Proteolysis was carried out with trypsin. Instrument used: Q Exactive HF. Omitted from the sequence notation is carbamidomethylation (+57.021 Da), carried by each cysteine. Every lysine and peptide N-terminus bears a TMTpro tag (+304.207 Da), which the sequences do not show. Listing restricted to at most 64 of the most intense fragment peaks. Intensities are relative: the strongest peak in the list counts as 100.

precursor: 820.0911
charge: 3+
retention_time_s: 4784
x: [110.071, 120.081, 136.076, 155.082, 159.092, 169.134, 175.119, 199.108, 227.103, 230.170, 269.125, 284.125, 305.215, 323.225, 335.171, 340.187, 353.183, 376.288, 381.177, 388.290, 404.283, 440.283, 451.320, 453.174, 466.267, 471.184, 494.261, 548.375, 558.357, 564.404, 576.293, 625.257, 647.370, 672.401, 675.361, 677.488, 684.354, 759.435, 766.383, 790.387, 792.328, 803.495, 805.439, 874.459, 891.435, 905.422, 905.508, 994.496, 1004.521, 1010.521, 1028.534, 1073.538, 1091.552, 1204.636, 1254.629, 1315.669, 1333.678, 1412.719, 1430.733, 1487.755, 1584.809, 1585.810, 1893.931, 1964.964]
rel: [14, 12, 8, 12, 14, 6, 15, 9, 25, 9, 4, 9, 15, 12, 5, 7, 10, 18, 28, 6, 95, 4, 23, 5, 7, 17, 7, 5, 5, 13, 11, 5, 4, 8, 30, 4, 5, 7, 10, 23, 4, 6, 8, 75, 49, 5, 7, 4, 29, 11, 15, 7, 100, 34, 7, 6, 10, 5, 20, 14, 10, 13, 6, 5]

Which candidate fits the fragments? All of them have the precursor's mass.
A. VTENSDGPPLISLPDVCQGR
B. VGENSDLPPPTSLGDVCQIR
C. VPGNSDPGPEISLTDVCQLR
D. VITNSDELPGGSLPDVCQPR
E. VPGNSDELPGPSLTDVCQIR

VPGNSDPGPEISLTDVCQLR, option C. Per candidate, the matched b and y ions number 2 for A, 5 for B, 19 for C, 2 for D and 13 for E.

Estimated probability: 0.99
Annotation:
  155.082 int. PG
  175.119 y1
  199.108 int. PE-28
  227.103 int. PE
  269.125 int. PGN
  284.125 int. GPE
  305.215 whole tag
  340.187 int. PEI
  376.288 a1
  381.177 int. PGPE
  404.283 b1
  471.184 int. PGNSD
  494.261 int. PGPEI
  558.357 b3
  576.293 y4
  672.401 b4
  675.361 y5
  759.435 b5
  790.387 y6
  874.459 b6
  891.435 y7
  1004.521 y8
  1010.521 b8-18
  1028.534 b8
  1073.538 y9-18
  1091.552 y9
  1204.636 y10
  1254.629 b10
  1315.669 y11-18
  1333.678 y11
  1412.719 y12-18
  1430.733 y12
  1487.755 y13
  1584.809 y14
  1585.810 y14 isotope